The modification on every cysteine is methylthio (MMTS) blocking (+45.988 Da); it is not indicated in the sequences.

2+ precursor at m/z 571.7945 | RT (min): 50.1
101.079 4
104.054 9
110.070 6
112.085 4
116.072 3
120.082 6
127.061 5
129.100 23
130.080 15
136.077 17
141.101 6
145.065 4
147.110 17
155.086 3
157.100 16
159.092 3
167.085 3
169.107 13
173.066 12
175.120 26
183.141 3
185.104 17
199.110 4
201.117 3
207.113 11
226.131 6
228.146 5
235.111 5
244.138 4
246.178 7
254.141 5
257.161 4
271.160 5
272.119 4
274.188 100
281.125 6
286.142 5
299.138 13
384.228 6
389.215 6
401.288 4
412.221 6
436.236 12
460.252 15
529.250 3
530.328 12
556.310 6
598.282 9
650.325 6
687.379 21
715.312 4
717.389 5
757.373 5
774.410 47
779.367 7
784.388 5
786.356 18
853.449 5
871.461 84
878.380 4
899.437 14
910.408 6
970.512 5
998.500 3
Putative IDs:
1) GDVPSNLADVR (secure)
Modifications: none | Theoretical neutral mass: 1141.5728 Da | Explained intensity: 48% | Bonds covered: 7 of 10 | Observed mass: 1141.574 Da | Order not shown by the fragments: G1-V3, N6-L7
Explained peaks:
112.09: immonium R-NH3
175.12: y1
257.16: y2-NH3
274.19: y2
286.14: int. ADV
389.22: y3
412.22: int. PSNL
436.24: y8²⁺
460.25: y4
556.31: y5-NH3
598.28: int. PSNLAD
687.38: y6
774.41: y7
853.45: y8-H2O
871.46: y8

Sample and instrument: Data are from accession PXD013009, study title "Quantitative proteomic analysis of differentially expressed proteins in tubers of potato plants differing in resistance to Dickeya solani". The sample is from Solanum tuberosum. The sample: material: tuber tissue. Protease used: trypsin. Data acquired on Q Exactive.